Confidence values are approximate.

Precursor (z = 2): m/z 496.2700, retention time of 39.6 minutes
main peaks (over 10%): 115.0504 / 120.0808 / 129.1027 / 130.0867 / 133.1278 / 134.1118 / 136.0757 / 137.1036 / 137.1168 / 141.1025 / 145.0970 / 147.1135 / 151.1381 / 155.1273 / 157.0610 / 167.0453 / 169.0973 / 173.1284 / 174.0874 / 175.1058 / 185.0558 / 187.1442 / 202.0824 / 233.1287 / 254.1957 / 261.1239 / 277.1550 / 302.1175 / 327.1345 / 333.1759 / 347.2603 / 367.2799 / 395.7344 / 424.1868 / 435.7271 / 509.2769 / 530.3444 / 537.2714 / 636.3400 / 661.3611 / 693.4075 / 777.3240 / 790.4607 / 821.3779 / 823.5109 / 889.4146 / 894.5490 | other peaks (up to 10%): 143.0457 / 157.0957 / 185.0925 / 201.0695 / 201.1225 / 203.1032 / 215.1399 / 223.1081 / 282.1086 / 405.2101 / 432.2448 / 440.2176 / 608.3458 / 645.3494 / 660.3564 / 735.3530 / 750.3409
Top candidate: SNPYYIVK[Label:13C(6)15N(2)] (confidence 99%)
Modifications: a heavy SILAC label on K8 | Molecular formula: C41[13C]6H70N8[15N]2O13 | Precursor error: -1.1 ppm | Explained intensity: 46% | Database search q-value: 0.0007 | Species: Homo sapiens | Measured neutral mass: 990.525 Da | Order not shown by the fragments: S1-N2
Assigned peaks: PYY internal 424.1868, y6 790.4607, b2 202.0824, y6(2+) 395.7344, b2-NH3 185.0558, PYYI internal 537.2714, y4 530.3444, y1 155.1273, y5 693.4075, y2 254.1957, a2 174.0874, y1-H2O 137.1168, Y immonium 136.0757, y3 367.2799, PYYIV internal 636.3400, YYI internal 440.2176, b3-NH3 282.1086

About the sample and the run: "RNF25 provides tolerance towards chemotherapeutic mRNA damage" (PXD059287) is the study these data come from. The analysed material came from Homo sapiens. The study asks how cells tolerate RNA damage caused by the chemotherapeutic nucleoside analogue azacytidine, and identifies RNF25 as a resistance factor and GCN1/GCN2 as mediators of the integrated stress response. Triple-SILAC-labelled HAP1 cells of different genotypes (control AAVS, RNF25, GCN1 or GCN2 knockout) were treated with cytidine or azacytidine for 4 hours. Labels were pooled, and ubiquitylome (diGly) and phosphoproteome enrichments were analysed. Sample conditions: strain: HAP1; material: cells; dose: 5 µM; time: 4 hours; extract: diGly (ubiquitin remnant) peptide enrichment. Proteins were subjected to digestion with trypsin. The measurements used Q Exactive Plus as the mass spectrometer and HCD for fragmentation.